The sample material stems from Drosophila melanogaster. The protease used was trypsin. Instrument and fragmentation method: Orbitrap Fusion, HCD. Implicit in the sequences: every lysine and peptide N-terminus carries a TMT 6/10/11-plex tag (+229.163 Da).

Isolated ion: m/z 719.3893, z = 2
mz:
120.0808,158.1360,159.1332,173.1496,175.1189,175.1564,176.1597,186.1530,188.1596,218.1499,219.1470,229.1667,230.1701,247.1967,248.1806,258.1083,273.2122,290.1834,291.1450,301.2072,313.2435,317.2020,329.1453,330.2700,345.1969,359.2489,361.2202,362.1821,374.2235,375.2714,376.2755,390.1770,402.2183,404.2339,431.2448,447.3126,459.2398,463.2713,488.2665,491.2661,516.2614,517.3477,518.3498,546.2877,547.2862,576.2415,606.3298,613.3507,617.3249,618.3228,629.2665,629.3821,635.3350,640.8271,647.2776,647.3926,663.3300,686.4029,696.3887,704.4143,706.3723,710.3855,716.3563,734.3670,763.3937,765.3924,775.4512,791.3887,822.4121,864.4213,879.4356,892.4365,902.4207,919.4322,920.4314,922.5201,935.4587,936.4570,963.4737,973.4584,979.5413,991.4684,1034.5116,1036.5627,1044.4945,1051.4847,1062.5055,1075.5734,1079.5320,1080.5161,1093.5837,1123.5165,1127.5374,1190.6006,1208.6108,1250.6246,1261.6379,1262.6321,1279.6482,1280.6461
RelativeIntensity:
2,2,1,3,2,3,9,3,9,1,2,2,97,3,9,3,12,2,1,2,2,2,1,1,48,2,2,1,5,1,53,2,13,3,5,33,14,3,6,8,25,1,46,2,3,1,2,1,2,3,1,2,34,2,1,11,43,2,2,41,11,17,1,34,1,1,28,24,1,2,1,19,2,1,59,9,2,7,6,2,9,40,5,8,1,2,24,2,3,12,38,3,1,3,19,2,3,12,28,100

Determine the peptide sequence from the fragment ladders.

The precursor appears at m/z 719.3893 with charge 2+; its neutral mass is 1436.764 Da.

With water plus a proton (19.018) as the starting point, the y ladder from the C-terminus reads:
y1 376.2755: +357.2577 = K(+229.16)
y2 447.3126: +71.0371 = A
y3 518.3498: +71.0372 = A
y4 647.3926: +129.0428 = E
y5 704.4143: +57.0217 = G
y6 775.4512: +71.0369 = A
y7 922.5201: +147.0689 = F
y8 979.5413: +57.0212 = G
y9 1036.5627: +57.0214 = G
y10 1093.5837: +57.0210 = G
Remaining mass between the last y ion and MH+: 344.19 = D with the terminal +229.16

b ladder, read from the N-terminal end, beginning with a proton (1.007):
b1 345.1969: +344.1896 = D with the terminal +229.16
b2 402.2183: +57.0214 = G
b3 459.2398: +57.0215 = G
b4 516.2614: +57.0216 = G
b5 663.3300: +147.0686 = F
b6 734.3670: +71.0370 = A
b7 791.3887: +57.0217 = G
b8 920.4314: +129.0427 = E
b9 991.4684: +71.0370 = A
b10 1062.5055: +71.0371 = A
End of the b ladder to MH+ - H2O: 357.26 = K(+229.16)

matched_peptide = DGGGFAGEAAK; calculated_mass = 1436.767 Da.

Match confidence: confident, 99%
Peak assignments:
  376.28 y1
  447.31 y2
  518.35 y3
  647.39 y4
  704.41 y5
  775.45 y6
  922.52 y7
  979.54 y8
  1036.56 y9
  1093.58 y10
  345.20 b1
  402.22 b2
  459.24 b3
  516.26 b4
  663.33 b5
  734.37 b6
  791.39 b7
  920.43 b8
  991.47 b9
  1062.51 b10
  359.25 y1-NH3
  629.38 y4-H2O
  686.40 y5-H2O
  1075.57 y10-H2O
  716.36 b6-H2O
  902.42 b8-H2O
  973.46 b9-H2O
  1044.49 b10-H2O
  317.20 a1
  374.22 a2
  431.24 a3
  488.27 a4
  635.34 a5
  706.37 a6
  763.39 a7
  892.44 a8
  963.47 a9
  1034.51 a10
  710.39 p-H2O²⁺
  258.11 AGE internal
  329.15 AGEA internal
  120.08 imm F
  230.17 whole tag